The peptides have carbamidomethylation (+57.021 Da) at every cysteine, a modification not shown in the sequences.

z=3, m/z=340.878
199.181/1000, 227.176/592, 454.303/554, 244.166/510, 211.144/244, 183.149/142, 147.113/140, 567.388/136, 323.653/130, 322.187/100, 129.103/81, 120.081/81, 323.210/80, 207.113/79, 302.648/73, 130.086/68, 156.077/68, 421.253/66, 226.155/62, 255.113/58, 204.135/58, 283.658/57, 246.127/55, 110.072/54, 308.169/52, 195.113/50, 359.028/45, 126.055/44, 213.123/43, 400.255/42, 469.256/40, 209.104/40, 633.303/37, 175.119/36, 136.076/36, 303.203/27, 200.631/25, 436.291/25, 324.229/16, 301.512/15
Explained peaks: {"110.072": "imm H", "129.103": "y1-H2O", "130.086": "y1-NH3", "147.113": "y1", "200.631": "y4^2+", "204.135": "y2", "209.104": "b2", "303.203": "y3", "308.169": "b3", "400.255": "y4", "421.253": "b4"}
Match: HAVLLSPVGK
Posterior probability: 90%
Mods: none
Elemental formula: C47H81N13O12
Calculated monoisotopic mass: 1019.6128 Da
Source protein: Methylated-DNA--protein-cysteine methyltransferase (MGMT, A0A1D5PYE3)
Taxon: Gallus gallus
Precursor neutral mass: 1019.612 Da
Order taken from the database: H1-A2, L5-S6

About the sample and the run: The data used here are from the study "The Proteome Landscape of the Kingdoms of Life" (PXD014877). Sample conditions: organism: Gallus gallus; fraction: high-pH fraction 7. Proteins were digested with trypsin. Instrument and fragmentation method: Q Exactive, HCD.